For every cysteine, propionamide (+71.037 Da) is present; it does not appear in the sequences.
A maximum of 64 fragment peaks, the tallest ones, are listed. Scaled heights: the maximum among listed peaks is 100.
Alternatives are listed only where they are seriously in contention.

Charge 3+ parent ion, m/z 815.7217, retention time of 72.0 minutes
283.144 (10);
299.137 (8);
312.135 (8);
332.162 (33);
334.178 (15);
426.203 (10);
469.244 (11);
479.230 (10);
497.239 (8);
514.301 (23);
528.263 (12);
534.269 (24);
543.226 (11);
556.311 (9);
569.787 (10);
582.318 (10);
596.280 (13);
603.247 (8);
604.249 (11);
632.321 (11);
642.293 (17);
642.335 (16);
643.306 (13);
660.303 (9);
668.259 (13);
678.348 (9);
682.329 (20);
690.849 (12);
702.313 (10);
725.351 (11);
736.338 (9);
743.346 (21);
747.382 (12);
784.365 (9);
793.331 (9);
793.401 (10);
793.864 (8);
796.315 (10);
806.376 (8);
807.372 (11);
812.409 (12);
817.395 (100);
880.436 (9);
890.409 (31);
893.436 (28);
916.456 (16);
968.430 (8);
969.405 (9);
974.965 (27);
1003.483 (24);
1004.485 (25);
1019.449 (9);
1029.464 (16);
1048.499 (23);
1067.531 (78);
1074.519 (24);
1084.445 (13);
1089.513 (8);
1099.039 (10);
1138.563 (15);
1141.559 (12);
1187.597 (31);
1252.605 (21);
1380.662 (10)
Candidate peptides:
  YSVFYYEIQNAPEQACHLAK, probability 0.99
Chemical formula: C112H161N27O33S
Theoretical neutral mass: 2444.1471 Da
Cleavages seen: 10 of 19
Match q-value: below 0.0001
Taxon: Homo sapiens
Measured neutral mass: 2444.143 Da
Fragment matches: 332.162 -> b3-H2O, 334.178 -> internal SVF, 469.244 -> a4, 479.230 -> b4-H2O, 497.239 -> b4, 534.269 -> y9++, 569.787 -> y10++, 603.247 -> internal FYYE, 642.293 -> b5-H2O, 642.335 -> y5, 660.303 -> b5, 682.329 -> y12-NH3++, 690.849 -> y12++, 747.382 -> y13++, 893.436 -> y15++, 974.965 -> y16++, 1048.499 -> y17++, 1067.531 -> y9, 1089.513 -> y18-NH3++, 1138.563 -> y10, 1141.559 -> y19++, 1252.605 -> y11, 1380.662 -> y12

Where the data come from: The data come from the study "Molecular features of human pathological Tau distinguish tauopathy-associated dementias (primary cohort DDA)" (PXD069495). The sample material stems from Homo sapiens. Proteolysis: trypsin. Analysis was carried out on timsTOF Pro.